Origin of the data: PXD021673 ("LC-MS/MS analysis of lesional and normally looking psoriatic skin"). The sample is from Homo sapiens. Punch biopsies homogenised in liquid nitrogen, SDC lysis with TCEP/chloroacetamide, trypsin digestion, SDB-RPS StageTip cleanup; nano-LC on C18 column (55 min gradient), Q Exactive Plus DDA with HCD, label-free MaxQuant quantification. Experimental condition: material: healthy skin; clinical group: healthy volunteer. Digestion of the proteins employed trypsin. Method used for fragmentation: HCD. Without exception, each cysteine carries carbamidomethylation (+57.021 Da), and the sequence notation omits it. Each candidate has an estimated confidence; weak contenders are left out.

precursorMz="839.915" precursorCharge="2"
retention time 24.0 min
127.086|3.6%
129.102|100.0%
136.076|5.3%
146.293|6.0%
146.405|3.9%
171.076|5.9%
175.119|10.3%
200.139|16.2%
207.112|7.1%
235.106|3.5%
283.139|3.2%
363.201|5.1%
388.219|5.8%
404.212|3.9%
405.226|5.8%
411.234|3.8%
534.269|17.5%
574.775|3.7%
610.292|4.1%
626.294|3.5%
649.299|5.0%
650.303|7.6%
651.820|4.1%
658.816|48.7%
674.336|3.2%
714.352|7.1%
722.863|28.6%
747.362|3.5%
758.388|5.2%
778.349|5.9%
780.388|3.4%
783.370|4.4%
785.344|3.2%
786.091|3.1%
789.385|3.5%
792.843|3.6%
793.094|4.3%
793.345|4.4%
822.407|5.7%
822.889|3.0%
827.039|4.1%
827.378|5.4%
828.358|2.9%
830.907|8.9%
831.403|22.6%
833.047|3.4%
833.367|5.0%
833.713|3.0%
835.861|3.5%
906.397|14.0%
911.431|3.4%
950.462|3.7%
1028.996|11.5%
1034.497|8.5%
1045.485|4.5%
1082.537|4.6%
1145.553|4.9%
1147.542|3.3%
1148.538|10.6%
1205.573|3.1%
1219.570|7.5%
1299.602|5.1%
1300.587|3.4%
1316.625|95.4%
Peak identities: 175.119 [y1], 405.226 [y3], 534.269 [y4], 649.299 [y5], 778.349 [y6], 906.397 [y7], 1034.497 [y8], 1148.538 [y9], 574.775 [y9^2+], 1219.570 [y10], 610.292 [y10^2+], 1316.625 [y11], 658.816 [y11^2+], 722.863 [y12^2+], 758.388 [y13^2+], 235.106 [b2], 363.201 [b3], 1145.553 [b10], 1299.602 [y11-17], 650.303 [y11-17^2+], 714.352 [y12-17^2+], 207.112 [a2], 830.907 [p-18^2+], 831.403 [p-17^2+], 200.139 [int(AK)], 283.139 [int(PAN)], 411.234 [int(KPAN)], 136.076 [immonium Y]
Peptide call: YAKPANKQEDEVMR
Certainty: secure
Share of listed intensity explained: 60%
Bonds covered: 12 of 13
Taxon: Homo sapiens
Observed mass: 1677.815 Da
Cleavage: one end was not made by the enzyme
Order not shown by the fragments: V12-M13